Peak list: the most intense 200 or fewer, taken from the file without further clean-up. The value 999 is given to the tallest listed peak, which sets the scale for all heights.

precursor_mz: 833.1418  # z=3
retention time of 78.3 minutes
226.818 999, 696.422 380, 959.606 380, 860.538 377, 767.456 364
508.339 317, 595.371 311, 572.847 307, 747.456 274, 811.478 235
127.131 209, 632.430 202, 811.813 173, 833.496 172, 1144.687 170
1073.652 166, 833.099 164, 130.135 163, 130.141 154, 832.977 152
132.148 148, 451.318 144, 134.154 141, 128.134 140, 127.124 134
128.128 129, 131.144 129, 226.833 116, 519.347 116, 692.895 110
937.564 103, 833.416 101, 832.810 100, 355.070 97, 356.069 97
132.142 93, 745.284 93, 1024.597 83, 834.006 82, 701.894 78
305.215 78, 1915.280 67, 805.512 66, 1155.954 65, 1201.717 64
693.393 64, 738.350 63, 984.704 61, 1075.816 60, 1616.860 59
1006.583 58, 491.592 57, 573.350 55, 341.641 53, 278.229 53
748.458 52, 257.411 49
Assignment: [TMTpro]-TILN[Deamidated]LVNAGNSASGLATSGK[TMTpro]
How sure: 99%
Also possible: none
Modified residues: a TMTpro tag on the N-terminus, deamidation on N4 and a TMTpro tag on K20 | Chemical formula: C95[13C]14H187N25[15N]4O36 | Intensity explained: 57% | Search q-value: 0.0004 | Precursor neutral mass: 2496.404 Da
Marked peaks: reporter at 127.124, reporter at 127.131, reporter at 128.128, reporter at 128.134, reporter at 130.135, reporter at 130.141, reporter at 131.144, reporter at 132.142, reporter at 132.148, reporter at 134.154, intact tag at 305.215, y1 at 451.318, y2 at 508.339, b2 at 519.347, y3 at 595.371, b3 at 632.430, y4 at 696.422, b4 at 747.456, b4 13C at 748.458, y5 at 767.456, b5 at 860.538, y7 at 937.564, b6 at 959.606, y8-18 at 1006.583, y8 at 1024.597, b7 at 1073.652, b8 at 1144.687, b9 at 1201.717

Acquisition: The peptides result from digestion with trypsin. The spectra were recorded on Orbitrap Fusion Lumos.